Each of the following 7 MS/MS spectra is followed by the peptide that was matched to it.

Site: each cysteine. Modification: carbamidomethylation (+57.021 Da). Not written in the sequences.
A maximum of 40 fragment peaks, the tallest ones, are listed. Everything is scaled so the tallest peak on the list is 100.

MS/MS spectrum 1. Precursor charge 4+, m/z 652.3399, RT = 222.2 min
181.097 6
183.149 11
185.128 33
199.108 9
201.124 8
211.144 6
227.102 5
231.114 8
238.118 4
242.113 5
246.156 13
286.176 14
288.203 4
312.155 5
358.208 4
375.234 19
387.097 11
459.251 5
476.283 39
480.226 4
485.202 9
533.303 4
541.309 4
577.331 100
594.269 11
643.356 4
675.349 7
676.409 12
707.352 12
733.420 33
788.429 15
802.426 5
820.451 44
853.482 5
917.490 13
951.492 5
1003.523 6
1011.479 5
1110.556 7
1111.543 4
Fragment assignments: 288.203 (y2), 375.234 (y3), 476.283 (y4), 577.331 (y5), 733.420 (y7), 820.451 (y8), 951.492 (y9), 185.128 (b2), 286.176 (b3), 358.208 (y3-NH3), 459.251 (y4-NH3), 181.097 (internal-TP-H2O), 199.108 (internal-TP), 201.124 (internal-VT)
Candidate: LATPTYGDLNHLVSATMSGVTTSLR isolated at M+1 (confidence 0.90)
Molecular formula: C112H185N31O38S
Theoretical neutral mass: 2604.3218 Da

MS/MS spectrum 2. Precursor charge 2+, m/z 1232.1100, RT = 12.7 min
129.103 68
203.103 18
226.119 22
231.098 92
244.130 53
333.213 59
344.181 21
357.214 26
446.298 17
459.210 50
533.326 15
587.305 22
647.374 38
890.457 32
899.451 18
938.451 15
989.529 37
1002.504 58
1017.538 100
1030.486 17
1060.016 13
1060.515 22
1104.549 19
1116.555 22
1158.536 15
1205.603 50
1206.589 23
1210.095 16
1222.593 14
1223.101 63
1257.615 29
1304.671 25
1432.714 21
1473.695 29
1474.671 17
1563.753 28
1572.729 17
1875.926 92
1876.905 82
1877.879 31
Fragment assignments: 333.213 (y3), 446.298 (y4), 533.326 (y5), 647.374 (y6), 890.457 (y8), 989.529 (y9), 1104.549 (y10), 1205.603 (y11), 1304.671 (y12), 1432.714 (y13), 1563.753 (y14), 1875.926 (y17), 938.451 (y17++), 1002.504 (y18++), 1060.016 (y19++), 1116.555 (y20++), 231.098 (b2), 344.181 (b3), 459.210 (b4), 587.305 (b5), 899.451 (b8), 1030.486 (b9), 1158.536 (b10), 1257.615 (b11), 1473.695 (b13), 1572.729 (b14), 129.103 (y1-H2O), 203.103 (a2), 1222.593 (precursor-H2O++), 1223.101 (precursor-NH3++), 244.130 (internal-DK), 357.214 (internal-IDK), 1060.515 (y19++ isotope)
Candidate: TEIDKPSQMQVTDVQDNSISVK isolated at M+1 (confidence 0.90)
Molecular formula: C102H172N28O40S
Theoretical neutral mass: 2461.2006 Da

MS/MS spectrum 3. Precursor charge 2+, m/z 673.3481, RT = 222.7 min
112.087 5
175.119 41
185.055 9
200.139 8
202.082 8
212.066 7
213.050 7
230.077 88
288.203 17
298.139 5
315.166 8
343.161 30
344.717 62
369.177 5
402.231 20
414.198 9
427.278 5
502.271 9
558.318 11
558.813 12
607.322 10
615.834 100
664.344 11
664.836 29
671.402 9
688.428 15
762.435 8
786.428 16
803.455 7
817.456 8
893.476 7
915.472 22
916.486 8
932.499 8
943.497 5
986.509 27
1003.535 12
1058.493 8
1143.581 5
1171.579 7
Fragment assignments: 175.119 (y1), 288.203 (y2), 688.428 (y5), 344.717 (y5++), 803.455 (y6), 402.231 (y6++), 932.499 (y7), 1003.535 (y8), 502.271 (y8++), 558.813 (y9++), 615.834 (y10++), 230.077 (b2), 343.161 (b3), 414.198 (b4), 1058.493 (b9), 1171.579 (b10), 427.278 (y3-NH3), 558.318 (y4-NH3), 671.402 (y5-NH3), 786.428 (y6-NH3), 915.472 (y7-NH3), 986.509 (y8-NH3), 607.322 (y10-NH3++), 212.066 (b2-H2O), 213.050 (b2-NH3), 202.082 (a2), 315.166 (a3), 1143.581 (a10), 664.344 (precursor-H2O++), 664.836 (precursor-NH3++), 112.087 (imm(R-NH3))
Candidate: DNLAEDIMRLR (confidence 0.99)
Molecular formula: C55H96N18O19S
Theoretical neutral mass: 1344.6820 Da

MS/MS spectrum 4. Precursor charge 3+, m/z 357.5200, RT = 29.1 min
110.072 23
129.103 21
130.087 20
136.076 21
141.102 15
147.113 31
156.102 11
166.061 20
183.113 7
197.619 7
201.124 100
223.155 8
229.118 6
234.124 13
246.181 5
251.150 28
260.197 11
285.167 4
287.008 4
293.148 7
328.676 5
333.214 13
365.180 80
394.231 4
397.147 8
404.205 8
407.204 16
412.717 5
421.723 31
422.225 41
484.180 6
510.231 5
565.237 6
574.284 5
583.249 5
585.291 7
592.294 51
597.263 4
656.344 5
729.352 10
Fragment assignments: 147.113 (y1), 246.181 (y2), 333.214 (y3), 592.294 (y6), 729.352 (y7), 365.180 (y7++), 421.723 (y8++), 229.118 (b2), 129.103 (y1-H2O), 130.087 (y1-NH3), 574.284 (y6-H2O), 412.717 (y8-H2O++), 201.124 (a2), 223.155 (internal-IH-CO), 251.150 (internal-IH), 397.147 (internal-HGSD), 110.072 (imm(H))
Candidate: N(deam)IIHGSDSVK (confidence 0.99)
Molecular formula: C45H75N13O17
Theoretical neutral mass: 1069.5404 Da

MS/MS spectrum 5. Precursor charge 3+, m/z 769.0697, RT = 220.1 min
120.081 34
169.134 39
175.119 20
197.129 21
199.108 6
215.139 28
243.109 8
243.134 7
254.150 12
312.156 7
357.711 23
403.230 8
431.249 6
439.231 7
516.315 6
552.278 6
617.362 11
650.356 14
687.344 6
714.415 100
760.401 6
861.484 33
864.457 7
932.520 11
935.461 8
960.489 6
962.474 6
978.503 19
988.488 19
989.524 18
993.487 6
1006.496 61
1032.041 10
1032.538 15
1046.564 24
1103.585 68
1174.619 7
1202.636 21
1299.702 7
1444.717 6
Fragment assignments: 175.119 (y1), 403.230 (y3), 516.315 (y4), 617.362 (y5), 714.415 (y6), 357.711 (y6++), 861.484 (y7), 431.249 (y7++), 932.520 (y8), 1046.564 (y10), 1103.585 (y11), 1299.702 (y13), 650.356 (y13++), 1032.041 (y21++), 243.134 (b2), 935.461 (b9), 1006.496 (b10), 552.278 (b11++), 687.344 (b15++), 1444.717 (b16), 312.156 (b3-H2O), 988.488 (b10-H2O), 215.139 (a2), 978.503 (a10), 169.134 (internal-PV-CO), 197.129 (internal-PV), 199.108 (internal-PT), 243.109 (internal-GGGA), 254.150 (internal-PVG), 439.231 (internal-PVGGGA), 120.081 (imm(F)), 1032.538 (y21++ isotope)
Candidate: ELSFGRGSTAPVGGGAFPTIVER (confidence 0.99)
Molecular formula: C102H161N29O32
Theoretical neutral mass: 2304.1862 Da

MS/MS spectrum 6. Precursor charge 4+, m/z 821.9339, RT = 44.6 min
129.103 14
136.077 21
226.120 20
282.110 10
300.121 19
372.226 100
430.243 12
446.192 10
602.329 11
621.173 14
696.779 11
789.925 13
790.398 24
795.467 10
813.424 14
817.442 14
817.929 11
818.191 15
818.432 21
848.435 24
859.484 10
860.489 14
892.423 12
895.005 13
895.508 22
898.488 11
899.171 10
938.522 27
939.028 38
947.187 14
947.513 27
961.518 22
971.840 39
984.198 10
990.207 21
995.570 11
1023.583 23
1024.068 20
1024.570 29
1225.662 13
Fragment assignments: 372.226 (y3), 859.484 (y14++), 895.005 (y15++), 938.522 (y16++), 1023.583 (y18++), 1225.662 (y22++), 817.442 (y22+++), 947.187 (y25+++), 446.192 (b4), 892.423 (b8), 971.840 (b26+++), 129.103 (y1-H2O), 961.518 (y8-NH3), 300.121 (b3-H2O), 226.120 (internal-PQ), 136.077 (imm(Y)), 895.508 (y15++ isotope), 939.028 (y16++ isotope), 947.513 (y25+++ isotope)
Candidate: (ac)-SSTQFNKGPSYGLSAEVKNRLLSKYDPQK (confidence 0.90)
Molecular formula: C145H230N40O47
Theoretical neutral mass: 3283.6837 Da

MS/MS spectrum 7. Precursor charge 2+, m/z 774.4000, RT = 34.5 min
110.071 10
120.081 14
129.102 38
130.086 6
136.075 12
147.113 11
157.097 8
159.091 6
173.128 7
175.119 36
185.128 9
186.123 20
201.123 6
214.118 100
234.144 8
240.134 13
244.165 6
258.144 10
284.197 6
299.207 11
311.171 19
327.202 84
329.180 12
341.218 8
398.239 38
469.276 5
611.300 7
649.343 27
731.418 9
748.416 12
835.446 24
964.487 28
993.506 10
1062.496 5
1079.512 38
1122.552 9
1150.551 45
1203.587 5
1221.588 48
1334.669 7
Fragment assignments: 175.119 (y1), 649.343 (y6), 748.416 (y7), 835.446 (y8), 964.487 (y9), 1079.512 (y10), 1150.551 (y11), 1221.588 (y12), 611.300 (y12++), 1334.669 (y13), 214.118 (b2), 327.202 (b3), 398.239 (b4), 469.276 (b5), 1062.496 (y10-NH3), 1203.587 (y12-H2O), 186.123 (a2), 299.207 (a3), 129.102 (internal-VG-CO), 157.097 (internal-VG), 185.128 (internal-LA)
Candidate: (carb)-GILAADESVGSMAKR (confidence 0.99)
Molecular formula: C63H110N20O23S
Theoretical neutral mass: 1546.7773 Da

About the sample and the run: Sampled organism(s): Homo sapiens. For digestion, trypsin was used. The fragments were produced by HCD.